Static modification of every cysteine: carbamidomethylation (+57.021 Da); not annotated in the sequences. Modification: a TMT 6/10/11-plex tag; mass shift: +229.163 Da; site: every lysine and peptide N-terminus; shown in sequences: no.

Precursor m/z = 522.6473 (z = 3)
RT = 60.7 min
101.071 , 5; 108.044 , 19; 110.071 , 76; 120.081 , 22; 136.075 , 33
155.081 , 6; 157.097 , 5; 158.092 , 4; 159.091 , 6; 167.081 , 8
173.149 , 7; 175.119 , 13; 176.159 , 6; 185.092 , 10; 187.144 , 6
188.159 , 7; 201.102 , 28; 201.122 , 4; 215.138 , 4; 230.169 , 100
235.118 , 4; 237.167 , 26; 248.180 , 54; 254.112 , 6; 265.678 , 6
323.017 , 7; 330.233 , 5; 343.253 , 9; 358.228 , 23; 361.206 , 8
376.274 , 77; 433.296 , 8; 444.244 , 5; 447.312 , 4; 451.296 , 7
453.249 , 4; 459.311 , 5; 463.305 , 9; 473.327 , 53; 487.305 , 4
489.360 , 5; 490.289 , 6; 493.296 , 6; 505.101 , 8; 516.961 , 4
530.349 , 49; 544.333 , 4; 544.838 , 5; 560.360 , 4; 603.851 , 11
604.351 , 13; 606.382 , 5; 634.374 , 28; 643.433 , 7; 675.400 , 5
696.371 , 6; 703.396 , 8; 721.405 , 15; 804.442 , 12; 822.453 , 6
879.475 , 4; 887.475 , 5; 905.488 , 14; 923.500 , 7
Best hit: QYLSTTLGPK
Conf.: 99%
Competing matches: none
Mods: only the fixed ones
Precursor mass error: -1.9 ppm
Matched intensity: 54%
Bonds covered: 8 of 9
Organism: Mus musculus
Neutral mass: 1564.920 Da
Order not fixed by the main ion series: Y2-L3
What each peak is:
376.27 → y1
473.33 → y2
237.17 → y2++
530.35 → y3
265.68 → y3++
643.43 → y4
358.23 → b1
634.37 → b3
721.41 → b4
822.45 → b5
923.50 → b6
703.40 → b4-H2O
804.44 → b5-H2O
905.49 → b6-H2O
330.23 → a1
493.30 → a2
606.38 → a3
155.08 → int(GP)
187.14 → int(TL-CO)
201.12 → int(LS)
215.14 → int(TL)
101.07 → Imm-Q
136.08 → Imm-Y
230.17 → cleaved tag

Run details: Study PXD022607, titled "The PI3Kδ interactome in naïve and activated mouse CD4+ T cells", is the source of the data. Sample source (organism): Mus musculus. The protein sample was treated with trypsin for digestion. MS2 spectra: HCD, acquired on Q Exactive Plus.